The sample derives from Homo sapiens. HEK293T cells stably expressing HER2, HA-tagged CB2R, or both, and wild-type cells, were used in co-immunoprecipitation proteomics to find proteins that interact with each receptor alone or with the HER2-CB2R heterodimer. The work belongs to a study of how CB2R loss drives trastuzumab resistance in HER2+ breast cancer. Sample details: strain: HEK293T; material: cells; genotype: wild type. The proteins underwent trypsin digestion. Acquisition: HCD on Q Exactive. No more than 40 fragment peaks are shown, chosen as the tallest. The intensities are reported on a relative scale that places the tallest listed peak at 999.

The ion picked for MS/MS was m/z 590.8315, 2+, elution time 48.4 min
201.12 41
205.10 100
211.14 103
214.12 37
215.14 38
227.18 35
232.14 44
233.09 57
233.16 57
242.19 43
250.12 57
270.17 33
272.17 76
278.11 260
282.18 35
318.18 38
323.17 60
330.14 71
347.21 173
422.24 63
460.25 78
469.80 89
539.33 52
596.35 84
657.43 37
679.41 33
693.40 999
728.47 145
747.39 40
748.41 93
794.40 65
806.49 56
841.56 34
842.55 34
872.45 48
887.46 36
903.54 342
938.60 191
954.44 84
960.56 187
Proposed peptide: [Carbamidomethyl]-YGPLPGPAVPR (85%)
Elemental formula: C55H85N15O14; Monoisotopic mass: 1179.6400 Da; Precursor mass error: +7.1 ppm; Bond coverage: 7 of 10; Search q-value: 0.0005; Protein: Protein transport protein Sec16A (SEC16A, O15027); Position in protein: 489-499; Measured neutral mass: 1179.648 Da
Identified fragments:
- 211.14: int(PL)
- 250.12: a2
- 270.17: y5++
- 272.17: y2
- 278.11: b2
- 323.17: int(PGPA)
- 347.21: y7++
- 422.24: int(PGPAV)
- 539.33: y5
- 596.35: y6
- 693.40: y7
- 806.49: y8
- 903.54: y9
- 960.56: y10